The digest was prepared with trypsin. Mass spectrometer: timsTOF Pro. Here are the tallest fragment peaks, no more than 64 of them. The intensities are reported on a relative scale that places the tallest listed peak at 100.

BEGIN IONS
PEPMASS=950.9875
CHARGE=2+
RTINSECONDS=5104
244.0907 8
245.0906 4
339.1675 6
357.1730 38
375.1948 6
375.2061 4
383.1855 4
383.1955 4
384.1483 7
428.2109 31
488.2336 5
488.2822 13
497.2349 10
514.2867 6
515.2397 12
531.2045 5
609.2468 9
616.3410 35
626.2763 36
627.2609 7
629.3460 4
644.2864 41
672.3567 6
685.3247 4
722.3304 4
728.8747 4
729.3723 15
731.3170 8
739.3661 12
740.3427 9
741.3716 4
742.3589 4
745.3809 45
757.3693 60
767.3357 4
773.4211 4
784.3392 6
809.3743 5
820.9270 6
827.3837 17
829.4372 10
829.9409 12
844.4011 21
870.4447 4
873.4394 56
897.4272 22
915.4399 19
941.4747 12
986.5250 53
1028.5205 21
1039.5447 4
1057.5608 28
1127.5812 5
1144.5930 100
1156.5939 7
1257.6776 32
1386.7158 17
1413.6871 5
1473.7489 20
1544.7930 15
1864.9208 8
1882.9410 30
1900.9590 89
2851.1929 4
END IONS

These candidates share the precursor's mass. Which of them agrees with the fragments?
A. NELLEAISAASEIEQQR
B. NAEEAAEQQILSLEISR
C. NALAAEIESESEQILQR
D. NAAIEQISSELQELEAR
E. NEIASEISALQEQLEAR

E = NEIASEISALQEQLEAR. Matched ions (b and y): 5 for A, 0 for B, 0 for C, 5 for D and 25 for E.

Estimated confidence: 99%
Peak labels: 244.09 b2, 339.17 b3-18, 357.17 b3, 375.19 y3, 428.21 b4, 488.28 y4, 497.23 b5-18, 515.24 b5, 616.34 y5, 626.28 b6-18, 627.26 b6-17, 629.35 y11^2, 644.29 b6, 729.37 a7, 739.37 b7-18, 740.34 b7-17, 745.38 y6, 757.37 b7, 820.93 y15-17^2, 827.38 b8-17, 829.44 y15^2, 829.94 y15^2 iso1, 844.40 b8, 873.44 y7, 897.43 b9-18, 915.44 b9, 986.53 y8, 1028.52 b10, 1039.54 y9-18, 1057.56 y9, 1144.59 y10, 1156.59 b11, 1257.68 y11, 1386.72 y12, 1413.69 b13, 1473.75 y13, 1544.79 y14, 1900.96 p